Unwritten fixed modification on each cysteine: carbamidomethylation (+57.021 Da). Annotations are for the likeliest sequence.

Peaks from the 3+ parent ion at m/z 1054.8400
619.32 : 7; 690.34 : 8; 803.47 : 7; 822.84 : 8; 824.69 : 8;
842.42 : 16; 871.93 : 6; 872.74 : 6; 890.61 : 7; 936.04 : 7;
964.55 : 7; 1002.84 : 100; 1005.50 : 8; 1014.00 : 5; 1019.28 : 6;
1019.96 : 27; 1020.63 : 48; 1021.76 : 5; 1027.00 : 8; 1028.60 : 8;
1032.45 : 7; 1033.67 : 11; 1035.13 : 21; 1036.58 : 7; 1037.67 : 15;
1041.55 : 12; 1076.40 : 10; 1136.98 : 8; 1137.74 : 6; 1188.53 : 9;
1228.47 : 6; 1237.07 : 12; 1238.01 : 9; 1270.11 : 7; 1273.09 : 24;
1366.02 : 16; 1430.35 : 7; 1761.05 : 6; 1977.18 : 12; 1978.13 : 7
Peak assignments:
mz,ion
619.32,y5
690.34,y6 +A
890.61,y8 +SL
1005.50,y9 +D
1076.40,y10 +A
1761.05,y16
822.84,b14 2+
1136.98,b20 2+
1237.07,b22 2+ +SL
1273.09,b23 2+ +A
1430.35,b26 2+ +DAE
1188.53,y11-NH3
1028.60,b9-H2O
1035.13,b18-H2O 2+
Best hit: MVALMQEKN[Deamidated]DLQLQVQSEADSLADAEER
Confidence: 0.35
Other possibilities: MVALMQEKNDLQ[Deamidated]LQVQSEADSLADAEER, 0.15; MVALMQ[Deamidated]EKNDLQLQVQSEADSLADAEER, 0.15; MVALMQEKNDLQLQ[Deamidated]VQSEADSLADAEER, 0.10

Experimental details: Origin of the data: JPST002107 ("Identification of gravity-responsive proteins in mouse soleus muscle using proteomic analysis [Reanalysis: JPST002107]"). Sample origin: Mus musculus. Protease: trypsin. Spectra were acquired by CID fragmentation; the instrument was LTQ Orbitrap Elite. Low-resolution MS/MS; allow 0.5 m/z on fragment masses.